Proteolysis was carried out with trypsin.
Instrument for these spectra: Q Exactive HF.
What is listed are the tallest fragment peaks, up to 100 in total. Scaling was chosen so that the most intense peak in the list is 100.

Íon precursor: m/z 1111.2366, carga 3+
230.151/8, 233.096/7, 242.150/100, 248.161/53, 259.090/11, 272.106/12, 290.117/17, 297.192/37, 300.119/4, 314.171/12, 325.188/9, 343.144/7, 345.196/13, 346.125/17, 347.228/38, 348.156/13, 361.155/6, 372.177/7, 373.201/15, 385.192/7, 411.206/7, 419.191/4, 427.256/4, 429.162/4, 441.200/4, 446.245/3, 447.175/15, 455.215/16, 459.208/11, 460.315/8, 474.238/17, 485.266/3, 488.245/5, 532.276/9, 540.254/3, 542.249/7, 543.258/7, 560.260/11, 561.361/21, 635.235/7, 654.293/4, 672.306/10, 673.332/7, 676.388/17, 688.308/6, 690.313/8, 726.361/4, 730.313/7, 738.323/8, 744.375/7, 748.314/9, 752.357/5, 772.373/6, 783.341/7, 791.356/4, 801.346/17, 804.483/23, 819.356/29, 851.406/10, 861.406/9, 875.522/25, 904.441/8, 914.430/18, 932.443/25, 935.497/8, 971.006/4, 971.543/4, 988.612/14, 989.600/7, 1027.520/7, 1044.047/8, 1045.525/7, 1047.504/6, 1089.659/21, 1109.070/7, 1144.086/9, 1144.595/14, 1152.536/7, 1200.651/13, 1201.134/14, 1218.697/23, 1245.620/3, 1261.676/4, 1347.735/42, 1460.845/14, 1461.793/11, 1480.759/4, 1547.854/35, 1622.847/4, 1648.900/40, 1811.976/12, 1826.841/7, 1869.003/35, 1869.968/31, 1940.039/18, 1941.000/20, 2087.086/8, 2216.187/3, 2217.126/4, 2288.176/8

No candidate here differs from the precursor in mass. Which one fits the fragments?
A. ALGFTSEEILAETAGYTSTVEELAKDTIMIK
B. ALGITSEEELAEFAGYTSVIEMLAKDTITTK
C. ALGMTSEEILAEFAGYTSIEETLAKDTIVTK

C, ALGMTSEEILAEFAGYTSIEETLAKDTIVTK.

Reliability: high, 99%
Peak assignments: y2-H2O at 230.151, MT internal at 233.096, b3 at 242.150, y2 at 248.161, GMT-H2O internal at 272.106, GMT internal at 290.117, LAE internal at 314.171, SEE internal at 346.125, y3 at 347.228, AEF internal at 348.156, EEI internal at 372.177, AEFA internal at 419.191, EILA internal at 427.256, a5 at 446.245, TSEE internal at 447.175, SEEI internal at 459.208, y4 at 460.315, b5 at 474.238, b6-H2O at 543.258, y5 at 561.361, b7-H2O at 672.306, y6 at 676.388, b7 at 690.313, a8 at 791.356, b8-H2O at 801.346, y7 at 804.483, b8 at 819.356, y8 at 875.522, a9 at 904.441, b9-H2O at 914.430, b9 at 932.443, y9 at 988.612, b10-H2O at 1027.520, y19²⁺ at 1044.047, b10 at 1045.525, y10 at 1089.659, y21²⁺ at 1144.086, y21²⁺ iso1 at 1144.595, y22²⁺ at 1200.651, y11 at 1218.697, b12 at 1245.620, y12 at 1347.735, y13 at 1460.845, y14 at 1547.854, y15 at 1648.900, y16 at 1811.976, y17 at 1869.003, y18 at 1940.039, y19 at 2087.086